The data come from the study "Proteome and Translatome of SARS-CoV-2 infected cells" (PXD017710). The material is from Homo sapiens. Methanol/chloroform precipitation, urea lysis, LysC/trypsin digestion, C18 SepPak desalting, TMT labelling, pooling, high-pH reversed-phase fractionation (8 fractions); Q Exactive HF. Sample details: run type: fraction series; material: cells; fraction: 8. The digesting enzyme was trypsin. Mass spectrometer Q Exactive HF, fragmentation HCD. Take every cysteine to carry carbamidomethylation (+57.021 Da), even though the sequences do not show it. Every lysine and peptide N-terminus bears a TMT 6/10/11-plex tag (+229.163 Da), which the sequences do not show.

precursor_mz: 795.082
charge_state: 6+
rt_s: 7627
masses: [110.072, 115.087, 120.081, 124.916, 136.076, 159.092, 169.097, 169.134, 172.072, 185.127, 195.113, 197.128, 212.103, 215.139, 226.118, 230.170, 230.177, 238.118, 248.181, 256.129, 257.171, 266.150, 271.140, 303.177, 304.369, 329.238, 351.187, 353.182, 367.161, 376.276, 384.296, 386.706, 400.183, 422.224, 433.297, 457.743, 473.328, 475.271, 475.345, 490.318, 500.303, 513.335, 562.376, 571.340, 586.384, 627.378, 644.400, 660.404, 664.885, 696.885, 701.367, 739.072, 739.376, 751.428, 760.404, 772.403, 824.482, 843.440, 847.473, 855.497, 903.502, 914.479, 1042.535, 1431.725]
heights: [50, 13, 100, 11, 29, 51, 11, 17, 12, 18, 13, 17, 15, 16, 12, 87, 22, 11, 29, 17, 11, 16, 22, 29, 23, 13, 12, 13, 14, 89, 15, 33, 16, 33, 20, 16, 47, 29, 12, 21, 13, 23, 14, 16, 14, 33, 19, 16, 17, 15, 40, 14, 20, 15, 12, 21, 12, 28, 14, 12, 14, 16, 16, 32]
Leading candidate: GSTPEAAAQVVQWVSFADSDIVPPASTWVFPTLGIM[Oxidation]HHNK
Match confidence: 90%
Lower-ranked matches: none in contention
Modifications: oxidation on M36 | Calculated mass: 4764.4416 Da | Explained intensity: 48% | Bond coverage: 10 of 39 | Taxon: Homo sapiens | Observed mass: 4764.448 Da
Fragment annotation:
  376.276 y1
  490.318 y2
  627.378 y3
  696.885 y10^2+
  475.271 b3
  701.367 b5
  772.403 b6
  843.440 b7
  914.479 b8
  1042.535 b9
  847.473 y5-64
  664.885 y10-64^2+
  238.118 internal PAS-18
  256.129 internal PAS
  266.150 internal PPA
  271.140 internal AAQ
  353.182 internal PPAS
  110.072 immonium H
  120.081 immonium F
  159.092 immonium W
  230.170 intact tag